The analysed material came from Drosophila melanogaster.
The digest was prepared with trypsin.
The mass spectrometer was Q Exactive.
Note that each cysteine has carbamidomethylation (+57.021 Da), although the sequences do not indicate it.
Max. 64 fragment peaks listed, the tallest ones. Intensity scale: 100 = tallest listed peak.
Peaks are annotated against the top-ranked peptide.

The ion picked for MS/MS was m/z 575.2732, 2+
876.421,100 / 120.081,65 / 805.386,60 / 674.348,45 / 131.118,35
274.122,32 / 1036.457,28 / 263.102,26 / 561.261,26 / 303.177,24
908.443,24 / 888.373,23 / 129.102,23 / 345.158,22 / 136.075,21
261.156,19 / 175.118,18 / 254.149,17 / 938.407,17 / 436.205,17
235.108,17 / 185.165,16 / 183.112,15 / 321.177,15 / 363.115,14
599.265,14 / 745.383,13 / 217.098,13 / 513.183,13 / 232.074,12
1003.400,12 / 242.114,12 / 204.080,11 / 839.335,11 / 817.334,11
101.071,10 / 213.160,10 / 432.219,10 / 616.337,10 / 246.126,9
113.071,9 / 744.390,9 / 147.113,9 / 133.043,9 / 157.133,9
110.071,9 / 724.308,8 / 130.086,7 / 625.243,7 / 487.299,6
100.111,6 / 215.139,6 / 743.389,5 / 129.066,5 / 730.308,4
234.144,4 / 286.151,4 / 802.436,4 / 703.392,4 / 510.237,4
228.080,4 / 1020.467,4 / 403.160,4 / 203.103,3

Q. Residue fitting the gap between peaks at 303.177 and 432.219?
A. The two peaks differ by 129.042; this matches glutamate (E), residue mass 129.043.

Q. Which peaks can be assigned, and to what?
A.
- y1 +R, 175.118
- y2 +Q, 303.177
- y3 +E, 432.219
- y4 +E, 561.261
- y5 +L, 674.348
- y6 +M, 805.386
- y7 +A, 876.421
- y8 +C, 1036.457
- b2 +IC, 274.122
- b3 +A, 345.158
- y2-NH3, 286.151
- a2, 246.126
- CAM internal, 363.115
- immonium Q, 101.071
- immonium C(cam), 133.043

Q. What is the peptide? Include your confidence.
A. ICAMLEEQR
Probability: 99%

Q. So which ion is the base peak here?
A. m/z 876.421 is identified as y7, representing the last 7 residues (AMLEEQR), charge 1+.

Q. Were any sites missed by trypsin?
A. Missed sites: 0.

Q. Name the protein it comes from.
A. Dynein axonemal heavy chain 7 (Dhc36C, A0A6H2EJG3), residues 465 to 473.